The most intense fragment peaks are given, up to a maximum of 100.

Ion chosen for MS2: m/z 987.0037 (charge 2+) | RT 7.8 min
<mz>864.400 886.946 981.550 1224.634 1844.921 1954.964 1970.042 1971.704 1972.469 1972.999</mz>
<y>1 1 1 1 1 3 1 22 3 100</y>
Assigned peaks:
y11 1224.634
y15++ 886.946
b7 864.400
prec 1972.999
Likeliest peptide: ISKQEYDESGPSIVHRK
P(correct): 60%
Neutral mass: 1971.993 Da

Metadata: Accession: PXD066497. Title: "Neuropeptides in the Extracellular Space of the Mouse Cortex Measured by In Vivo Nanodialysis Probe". In terms of species, the sample is from Mus musculus. No protease digestion was performed before the peptides were measured. Note that the instrument was timsTOF Pro.